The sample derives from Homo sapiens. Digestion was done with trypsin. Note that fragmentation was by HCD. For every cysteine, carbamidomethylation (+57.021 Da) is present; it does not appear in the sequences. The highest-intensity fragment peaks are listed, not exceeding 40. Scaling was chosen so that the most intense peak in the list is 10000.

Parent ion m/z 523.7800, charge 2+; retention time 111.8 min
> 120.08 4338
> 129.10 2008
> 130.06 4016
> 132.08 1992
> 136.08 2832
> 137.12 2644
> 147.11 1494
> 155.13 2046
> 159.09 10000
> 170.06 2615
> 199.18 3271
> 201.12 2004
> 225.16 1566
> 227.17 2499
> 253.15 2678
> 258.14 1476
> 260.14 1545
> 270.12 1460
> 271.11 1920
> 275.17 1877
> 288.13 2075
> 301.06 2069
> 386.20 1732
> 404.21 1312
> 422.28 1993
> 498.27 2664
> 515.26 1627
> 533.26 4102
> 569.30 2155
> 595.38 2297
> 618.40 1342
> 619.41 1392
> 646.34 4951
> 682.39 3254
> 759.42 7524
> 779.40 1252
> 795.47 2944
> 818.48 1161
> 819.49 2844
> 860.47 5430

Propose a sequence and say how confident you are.
WTLLQ(deam)EQK
Probability correct: 0.99
Alternative assignments: none close

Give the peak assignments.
{"159.09": "Imm-W", "759.42": "y6", "860.47": "y7", "646.34": "y5", "533.26": "y4", "199.18": "internal LL-CO", "227.17": "internal LL", "288.13": "b2", "129.10": "y1-H2O", "275.17": "y2", "386.20": "y3-H2O", "260.14": "a2", "147.11": "y1", "258.14": "y2-NH3", "270.12": "b2-H2O", "404.21": "y3"}

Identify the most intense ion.
m/z 159.09 is labelled Imm-W, which refers to the immonium ion of tryptophan.